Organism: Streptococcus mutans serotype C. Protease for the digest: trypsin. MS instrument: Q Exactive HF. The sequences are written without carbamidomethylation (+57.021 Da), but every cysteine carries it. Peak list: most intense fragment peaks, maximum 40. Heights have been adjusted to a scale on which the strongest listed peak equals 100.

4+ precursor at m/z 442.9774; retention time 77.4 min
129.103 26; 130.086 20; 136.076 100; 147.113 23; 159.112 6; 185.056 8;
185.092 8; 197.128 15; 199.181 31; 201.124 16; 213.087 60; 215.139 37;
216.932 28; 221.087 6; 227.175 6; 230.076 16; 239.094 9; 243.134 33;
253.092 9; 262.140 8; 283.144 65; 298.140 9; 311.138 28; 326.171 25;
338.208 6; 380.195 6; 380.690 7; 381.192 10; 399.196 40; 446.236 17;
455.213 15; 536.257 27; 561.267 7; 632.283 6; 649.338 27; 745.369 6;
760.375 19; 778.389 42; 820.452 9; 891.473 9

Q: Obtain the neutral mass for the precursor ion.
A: In daltons, 1767.880, from (m/z − 1.00728) × 4.

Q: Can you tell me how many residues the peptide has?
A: 14 amino acid residues.

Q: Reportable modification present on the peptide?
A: No, none.

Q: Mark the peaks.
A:
147.11  y_1 +K
262.14  y_2 +D
399.20  y_3 +H
536.26  y_4 +H
649.34  y_5 +L
778.39  y_6 +E
891.47  y_7 +I
446.24  y_7^2
311.14  b_2 +YF
129.10  y_1-H2O
130.09  y_1-NH3
381.19  y_3-H2O
760.38  y_6-H2O
380.69  y_6-H2O^2
745.37  b_12-H2O^2
283.14  a_2
380.20  a_3
185.09  internal PD-CO
199.18  internal II-CO
213.09  internal PD
215.14  internal LE-CO
227.18  internal II
243.13  internal LE
253.09  internal HD
326.17  internal PDL
455.21  internal PDLE
136.08  Y immonium

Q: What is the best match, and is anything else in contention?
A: YFPDLEIIELHHDK, secure, 99%